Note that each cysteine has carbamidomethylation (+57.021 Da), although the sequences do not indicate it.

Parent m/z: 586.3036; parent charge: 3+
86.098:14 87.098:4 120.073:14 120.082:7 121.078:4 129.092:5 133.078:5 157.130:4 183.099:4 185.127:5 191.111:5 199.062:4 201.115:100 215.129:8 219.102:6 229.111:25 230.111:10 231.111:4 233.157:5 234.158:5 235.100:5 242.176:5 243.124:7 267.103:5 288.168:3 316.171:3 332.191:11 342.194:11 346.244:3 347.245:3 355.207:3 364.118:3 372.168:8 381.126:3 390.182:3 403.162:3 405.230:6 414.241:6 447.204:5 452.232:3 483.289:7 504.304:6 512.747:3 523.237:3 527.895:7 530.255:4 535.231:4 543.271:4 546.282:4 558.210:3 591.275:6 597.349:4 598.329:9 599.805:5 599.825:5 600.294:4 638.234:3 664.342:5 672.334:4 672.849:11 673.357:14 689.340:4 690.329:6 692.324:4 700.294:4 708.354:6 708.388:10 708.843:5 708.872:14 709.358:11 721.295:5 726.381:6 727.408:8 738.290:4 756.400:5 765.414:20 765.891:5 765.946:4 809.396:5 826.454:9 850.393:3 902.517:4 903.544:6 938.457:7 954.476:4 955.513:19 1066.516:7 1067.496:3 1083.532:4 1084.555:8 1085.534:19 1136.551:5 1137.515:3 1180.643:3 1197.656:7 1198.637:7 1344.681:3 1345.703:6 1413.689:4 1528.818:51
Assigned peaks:
y3 +AKK	346.24
y4 +H	483.29
y5 +N[Deamidated]	598.33
y7 +VE	826.45
y8 +E	955.51
y9 +E	1084.56
y10 +L	1197.66
y11 +F	1344.68
y11(2+)	672.85
y12(2+) +A	708.35
y13 +L	1528.82
b2 +DI	229.11
b3 +L	342.19
y6-H2O	709.36
y7-NH3	809.40
y8-NH3	938.46
y9-H2O	1066.52
y9-NH3	1067.50
y11-NH3(2+)	664.34
y13-NH3(2+)	756.40
int. N[Deamidated]HAK	452.23
imm(L/I)	86.10
imm(F)	120.08
b2 isotope	230.11
b2 2nd isotope	231.11
y11(2+) isotope	673.36
Best candidate: DILAFLEEVEN[Deamidated]HAKK
ID confidence: likely, 65%
Not ruled out: none of these - unlikely, 35%
Neutral mass: 1755.889 Da

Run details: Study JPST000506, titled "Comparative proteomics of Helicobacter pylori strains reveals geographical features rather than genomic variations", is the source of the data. The sample: organism: Helicobacter pylori. Protease used: trypsin.